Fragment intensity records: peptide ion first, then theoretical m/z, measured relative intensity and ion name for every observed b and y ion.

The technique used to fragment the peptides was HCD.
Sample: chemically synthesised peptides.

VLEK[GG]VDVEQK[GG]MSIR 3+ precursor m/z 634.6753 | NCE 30
- mz: 1318.68 | rel: 390 | assignment: y10
- mz: 1219.61 | rel: 629 | assignment: y9
- mz: 1154.61 | rel: 40 | assignment: b9
- mz: 1104.58 | rel: 250 | assignment: y8
- mz: 1026.55 | rel: 100 | assignment: b8
- mz: 1005.51 | rel: 639 | assignment: y7
- mz: 901.98 | rel: 390 | assignment: y13++
- mz: 897.50 | rel: 100 | assignment: b7
- mz: 876.47 | rel: 729 | assignment: y6
- mz: 845.43 | rel: 999 | assignment: y12++
- mz: 807.91 | rel: 120 | assignment: b12++
- mz: 798.44 | rel: 280 | assignment: b6
- mz: 780.91 | rel: 679 | assignment: y11++
- mz: 748.41 | rel: 729 | assignment: y5
- mz: 698.88 | rel: 40 | assignment: b10++
- mz: 683.41 | rel: 110 | assignment: b5
- mz: 659.84 | rel: 200 | assignment: y10++
- mz: 610.31 | rel: 100 | assignment: y9++
- mz: 584.34 | rel: 270 | assignment: b4
- mz: 552.80 | rel: 150 | assignment: y8++
- mz: 506.28 | rel: 949 | assignment: y4
- mz: 503.26 | rel: 100 | assignment: y7++
- mz: 449.26 | rel: 30 | assignment: b7++
- mz: 438.74 | rel: 110 | assignment: y6++
- mz: 375.24 | rel: 609 | assignment: y3
- mz: 374.71 | rel: 150 | assignment: y5++
- mz: 342.21 | rel: 210 | assignment: b5++
- mz: 288.20 | rel: 140 | assignment: y2
- mz: 213.16 | rel: 759 | assignment: b2
- mz: 175.12 | rel: 380 | assignment: y1

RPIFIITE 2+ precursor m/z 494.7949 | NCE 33
- mz: 841.53 | rel: 150 | assignment: b7
- mz: 740.48 | rel: 859 | assignment: b6
- mz: 627.40 | rel: 999 | assignment: b5
- mz: 514.31 | rel: 330 | assignment: b4
- mz: 421.27 | rel: 70 | assignment: b7++
- mz: 367.25 | rel: 60 | assignment: b3
- mz: 249.11 | rel: 799 | assignment: y2
- mz: 148.06 | rel: 500 | assignment: y1

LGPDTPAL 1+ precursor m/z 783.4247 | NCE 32
- mz: 670.34 | rel: 80 | assignment: y7
- mz: 652.33 | rel: 120 | assignment: b7
- mz: 613.32 | rel: 180 | assignment: y6
- mz: 581.29 | rel: 30 | assignment: b6
- mz: 484.24 | rel: 230 | assignment: b5
- mz: 401.24 | rel: 190 | assignment: y4
- mz: 383.19 | rel: 90 | assignment: b4
- mz: 300.19 | rel: 999 | assignment: y3
- mz: 268.17 | rel: 30 | assignment: b3
- mz: 203.14 | rel: 70 | assignment: y2
- mz: 171.11 | rel: 30 | assignment: b2

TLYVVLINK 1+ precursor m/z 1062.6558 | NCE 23
- mz: 916.55 | rel: 100 | assignment: b8
- mz: 848.52 | rel: 60 | assignment: y7
- mz: 802.51 | rel: 629 | assignment: b7
- mz: 689.42 | rel: 999 | assignment: b6
- mz: 685.46 | rel: 70 | assignment: y6
- mz: 586.39 | rel: 260 | assignment: y5
- mz: 576.34 | rel: 470 | assignment: b5
- mz: 487.32 | rel: 400 | assignment: y4
- mz: 477.27 | rel: 250 | assignment: b4
- mz: 378.20 | rel: 90 | assignment: b3
- mz: 374.24 | rel: 160 | assignment: y3
- mz: 261.16 | rel: 70 | assignment: y2

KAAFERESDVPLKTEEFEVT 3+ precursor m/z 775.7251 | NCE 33
- mz: 1343.70 | rel: 16 | assignment: b12
- mz: 1133.56 | rel: 460 | assignment: b10
- mz: 1103.55 | rel: 48 | assignment: b19++
- mz: 1054.02 | rel: 286 | assignment: b18++
- mz: 1034.49 | rel: 508 | assignment: b9
- mz: 989.50 | rel: 95 | assignment: b17++
- mz: 982.47 | rel: 16 | assignment: y8
- mz: 954.47 | rel: 32 | assignment: y16++
- mz: 919.46 | rel: 32 | assignment: b8
- mz: 915.97 | rel: 127 | assignment: b16++
- mz: 851.44 | rel: 111 | assignment: b15++
- mz: 832.43 | rel: 32 | assignment: b7
- mz: 786.92 | rel: 111 | assignment: b14++
- mz: 736.40 | rel: 143 | assignment: b13++
- mz: 672.35 | rel: 412 | assignment: b12++
- mz: 615.81 | rel: 286 | assignment: b11++
- mz: 567.28 | rel: 555 | assignment: b10++
- mz: 547.29 | rel: 48 | assignment: b5
- mz: 517.75 | rel: 698 | assignment: b9++
- mz: 460.24 | rel: 32 | assignment: b8++
- mz: 418.24 | rel: 32 | assignment: b4
- mz: 271.18 | rel: 63 | assignment: b3
- mz: 219.13 | rel: 666 | assignment: y2
- mz: 200.14 | rel: 127 | assignment: b2
- mz: 120.07 | rel: 999 | assignment: y1

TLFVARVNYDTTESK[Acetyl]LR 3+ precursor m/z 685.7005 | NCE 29
- mz: 991.51 | rel: 20 | assignment: y8
- mz: 977.52 | rel: 20 | assignment: y16++
- mz: 920.98 | rel: 999 | assignment: y15++
- mz: 901.53 | rel: 10 | assignment: b8
- mz: 876.48 | rel: 50 | assignment: y7
- mz: 847.45 | rel: 210 | assignment: y14++
- mz: 797.91 | rel: 130 | assignment: y13++
- mz: 775.43 | rel: 60 | assignment: y6
- mz: 674.38 | rel: 60 | assignment: y5
- mz: 545.34 | rel: 60 | assignment: y4
- mz: 458.31 | rel: 10 | assignment: y3
- mz: 362.21 | rel: 30 | assignment: b3
- mz: 215.14 | rel: 160 | assignment: b2
- mz: 175.12 | rel: 30 | assignment: y1

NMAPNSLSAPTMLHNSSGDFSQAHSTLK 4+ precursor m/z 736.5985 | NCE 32
- mz: 1615.75 | rel: 50 | assignment: y15
- mz: 1478.69 | rel: 100 | assignment: y14
- mz: 1364.64 | rel: 80 | assignment: y13
- mz: 1277.61 | rel: 50 | assignment: y12
- mz: 1265.60 | rel: 80 | assignment: y24++
- mz: 1208.58 | rel: 150 | assignment: y23++
- mz: 1190.58 | rel: 70 | assignment: y11
- mz: 1165.07 | rel: 100 | assignment: y22++
- mz: 1108.52 | rel: 340 | assignment: y21++
- mz: 1065.01 | rel: 190 | assignment: y20++
- mz: 1029.49 | rel: 500 | assignment: y19++
- mz: 1018.53 | rel: 110 | assignment: y9
- mz: 980.96 | rel: 60 | assignment: y18++
- mz: 930.44 | rel: 70 | assignment: y17++
- mz: 886.41 | rel: 40 | assignment: b9
- mz: 876.42 | rel: 170 | assignment: y25+++
- mz: 871.46 | rel: 150 | assignment: y8
- mz: 864.92 | rel: 90 | assignment: y16++
- mz: 808.38 | rel: 190 | assignment: y15++
- mz: 784.43 | rel: 100 | assignment: y7
- mz: 739.85 | rel: 60 | assignment: y14++
- mz: 739.35 | rel: 120 | assignment: y21+++
- mz: 733.35 | rel: 40 | assignment: b14++
- mz: 728.34 | rel: 210 | assignment: b7
- mz: 710.34 | rel: 90 | assignment: y20+++
- mz: 686.66 | rel: 190 | assignment: y19+++
- mz: 656.37 | rel: 130 | assignment: y6
- mz: 585.34 | rel: 160 | assignment: y5
- mz: 567.28 | rel: 50 | assignment: y10++
- mz: 509.77 | rel: 80 | assignment: y9++
- mz: 448.28 | rel: 130 | assignment: y4
- mz: 361.24 | rel: 50 | assignment: y3
- mz: 317.13 | rel: 529 | assignment: b3
- mz: 293.17 | rel: 50 | assignment: y5++
- mz: 246.09 | rel: 999 | assignment: b2
- mz: 147.11 | rel: 200 | assignment: y1

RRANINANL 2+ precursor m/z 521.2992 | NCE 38
- mz: 910.50 | rel: 38 | assignment: b8
- mz: 885.49 | rel: 38 | assignment: y8
- mz: 796.45 | rel: 154 | assignment: b7
- mz: 725.42 | rel: 192 | assignment: b6
- mz: 611.37 | rel: 77 | assignment: b5
- mz: 498.29 | rel: 115 | assignment: b4
- mz: 455.75 | rel: 653 | assignment: b8++
- mz: 398.73 | rel: 423 | assignment: b7++
- mz: 384.25 | rel: 38 | assignment: b3
- mz: 363.21 | rel: 999 | assignment: b6++
- mz: 313.21 | rel: 77 | assignment: b2
- mz: 306.19 | rel: 77 | assignment: b5++
- mz: 249.65 | rel: 192 | assignment: b4++
- mz: 246.14 | rel: 192 | assignment: y2
- mz: 132.10 | rel: 115 | assignment: y1

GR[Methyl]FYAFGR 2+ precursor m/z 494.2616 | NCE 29
- mz: 813.40 | rel: 250 | assignment: b7
- mz: 760.38 | rel: 999 | assignment: y6
- mz: 756.38 | rel: 260 | assignment: b6
- mz: 613.31 | rel: 320 | assignment: y5
- mz: 609.31 | rel: 270 | assignment: b5
- mz: 538.28 | rel: 50 | assignment: b4
- mz: 465.75 | rel: 20 | assignment: y7++
- mz: 450.25 | rel: 210 | assignment: y4
- mz: 380.69 | rel: 20 | assignment: y6++
- mz: 379.21 | rel: 70 | assignment: y3
- mz: 375.21 | rel: 20 | assignment: b3
- mz: 232.14 | rel: 60 | assignment: y2
- mz: 228.15 | rel: 70 | assignment: b2
- mz: 175.12 | rel: 250 | assignment: y1

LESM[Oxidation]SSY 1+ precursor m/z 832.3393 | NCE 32
- mz: 590.21 | rel: 449 | assignment: y5
- mz: 477.20 | rel: 479 | assignment: b4
- mz: 330.17 | rel: 999 | assignment: b3
- mz: 243.13 | rel: 958 | assignment: b2

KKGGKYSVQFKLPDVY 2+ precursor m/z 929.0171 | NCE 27
- mz: 1364.80 | rel: 639 | assignment: b12
- mz: 1251.72 | rel: 240 | assignment: b11
- mz: 1195.64 | rel: 70 | assignment: y10
- mz: 1123.63 | rel: 160 | assignment: b10
- mz: 976.56 | rel: 160 | assignment: b9
- mz: 881.48 | rel: 80 | assignment: y7
- mz: 848.50 | rel: 170 | assignment: b8
- mz: 838.48 | rel: 849 | assignment: b15++
- mz: 800.92 | rel: 70 | assignment: y14++
- mz: 788.95 | rel: 370 | assignment: b14++
- mz: 734.41 | rel: 60 | assignment: y6
- mz: 731.43 | rel: 80 | assignment: b13++
- mz: 682.91 | rel: 529 | assignment: b12++
- mz: 662.40 | rel: 70 | assignment: b6
- mz: 626.36 | rel: 60 | assignment: b11++
- mz: 606.31 | rel: 200 | assignment: y5
- mz: 499.34 | rel: 150 | assignment: b5
- mz: 493.23 | rel: 999 | assignment: y4
- mz: 281.15 | rel: 110 | assignment: y2
- mz: 257.20 | rel: 140 | assignment: b2
- mz: 182.08 | rel: 50 | assignment: y1

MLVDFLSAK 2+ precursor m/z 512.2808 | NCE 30
- mz: 892.51 | rel: 280 | assignment: y8
- mz: 779.43 | rel: 999 | assignment: y7
- mz: 680.36 | rel: 400 | assignment: y6
- mz: 565.33 | rel: 180 | assignment: y5
- mz: 418.27 | rel: 50 | assignment: y4
- mz: 344.20 | rel: 30 | assignment: b3
- mz: 305.18 | rel: 160 | assignment: y3
- mz: 245.13 | rel: 390 | assignment: b2
- mz: 147.11 | rel: 50 | assignment: y1

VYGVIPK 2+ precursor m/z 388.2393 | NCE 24
- mz: 676.40 | rel: 639 | assignment: y6
- mz: 513.34 | rel: 979 | assignment: y5
- mz: 456.32 | rel: 20 | assignment: y4
- mz: 419.23 | rel: 20 | assignment: b4
- mz: 357.25 | rel: 110 | assignment: y3
- mz: 338.71 | rel: 60 | assignment: y6++
- mz: 320.16 | rel: 120 | assignment: b3
- mz: 263.14 | rel: 170 | assignment: b2
- mz: 244.17 | rel: 999 | assignment: y2
- mz: 147.11 | rel: 40 | assignment: y1

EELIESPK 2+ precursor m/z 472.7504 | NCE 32
- mz: 815.45 | rel: 90 | assignment: y7
- mz: 686.41 | rel: 799 | assignment: y6
- mz: 573.32 | rel: 929 | assignment: y5
- mz: 460.24 | rel: 999 | assignment: y4
- mz: 372.18 | rel: 70 | assignment: b3
- mz: 343.71 | rel: 50 | assignment: y6++
- mz: 331.20 | rel: 799 | assignment: y3
- mz: 287.17 | rel: 70 | assignment: y5++
- mz: 259.09 | rel: 310 | assignment: b2
- mz: 244.17 | rel: 909 | assignment: y2
- mz: 147.11 | rel: 210 | assignment: y1